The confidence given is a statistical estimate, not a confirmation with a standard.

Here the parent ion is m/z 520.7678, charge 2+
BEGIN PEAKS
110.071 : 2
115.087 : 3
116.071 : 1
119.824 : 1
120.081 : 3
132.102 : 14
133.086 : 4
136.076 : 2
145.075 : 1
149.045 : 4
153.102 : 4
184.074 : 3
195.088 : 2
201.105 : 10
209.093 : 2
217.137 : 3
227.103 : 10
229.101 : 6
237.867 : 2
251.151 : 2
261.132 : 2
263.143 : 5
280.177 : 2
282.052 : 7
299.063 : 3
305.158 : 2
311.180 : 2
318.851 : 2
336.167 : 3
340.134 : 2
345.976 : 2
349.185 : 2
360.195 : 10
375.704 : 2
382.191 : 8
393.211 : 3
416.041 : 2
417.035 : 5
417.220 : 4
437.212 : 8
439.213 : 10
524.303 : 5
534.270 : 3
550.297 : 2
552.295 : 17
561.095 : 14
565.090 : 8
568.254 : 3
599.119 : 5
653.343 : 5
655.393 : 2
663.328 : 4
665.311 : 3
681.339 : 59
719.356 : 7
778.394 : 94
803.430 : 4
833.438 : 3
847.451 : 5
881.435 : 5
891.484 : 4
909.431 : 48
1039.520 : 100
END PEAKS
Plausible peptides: {"MIHGIEPML": 0.99}
Mods: none
Molecular formula: C46H77N11O12S2
Calculated monoisotopic mass: 1039.5195 Da
Mass error: +1.5 ppm
Cleavages seen: 6 of 8
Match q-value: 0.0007
From protein: Autophagy protein 5 (ATG5, Q9H1Y0)
Position in protein: 239-247
Order not fixed by the main ion series: M1-H3
Annotation:
BEGIN PEAKS
110.071 : 2 "H immonium"
115.087 : 3 "n/a"
116.071 : 1 "n/a"
119.824 : 1 "n/a"
120.081 : 3 "n/a"
132.102 : 14 "y1"
133.086 : 4 "n/a"
136.076 : 2 "n/a"
145.075 : 1 "n/a"
149.045 : 4 "n/a"
153.102 : 4 "n/a"
184.074 : 3 "n/a"
195.088 : 2 "int HG"
201.105 : 10 "int PM-CO"
209.093 : 2 "int EP-H2O"
217.137 : 3 "a2"
227.103 : 10 "int EP"
229.101 : 6 "int PM"
237.867 : 2 "n/a"
251.151 : 2 "int IH"
261.132 : 2 "n/a"
263.143 : 5 "y2"
280.177 : 2 "n/a"
282.052 : 7 "n/a"
299.063 : 3 "n/a"
305.158 : 2 "n/a"
311.180 : 2 "n/a"
318.851 : 2 "n/a"
336.167 : 3 "n/a"
340.134 : 2 "n/a"
345.976 : 2 "n/a"
349.185 : 2 "n/a"
360.195 : 10 "y3"
375.704 : 2 "n/a"
382.191 : 8 "b3"
393.211 : 3 "n/a"
416.041 : 2 "n/a"
417.035 : 5 "n/a"
417.220 : 4 "n/a"
437.212 : 8 "int HGIE"
439.213 : 10 "b4"
524.303 : 5 "a5"
534.270 : 3 "n/a"
550.297 : 2 "n/a"
552.295 : 17 "b5"
561.095 : 14 "n/a"
565.090 : 8 "n/a"
568.254 : 3 "n/a"
599.119 : 5 "n/a"
653.343 : 5 "a6"
655.393 : 2 "n/a"
663.328 : 4 "b6-H2O"
665.311 : 3 "n/a"
681.339 : 59 "b6"
719.356 : 7 "n/a"
778.394 : 94 "b7"
803.430 : 4 "n/a"
833.438 : 3 "n/a"
847.451 : 5 "n/a"
881.435 : 5 "a8"
891.484 : 4 "y8-H2O"
909.431 : 48 "b8"
1039.520 : 100 "n/a"
END PEAKS

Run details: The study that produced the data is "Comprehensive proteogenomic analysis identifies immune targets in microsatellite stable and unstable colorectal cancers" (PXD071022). Sample origin: Homo sapiens. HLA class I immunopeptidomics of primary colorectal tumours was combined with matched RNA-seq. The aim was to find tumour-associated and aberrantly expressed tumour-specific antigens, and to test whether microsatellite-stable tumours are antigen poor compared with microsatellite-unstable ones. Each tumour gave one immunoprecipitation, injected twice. Protease: none. Measured on Orbitrap Ascend.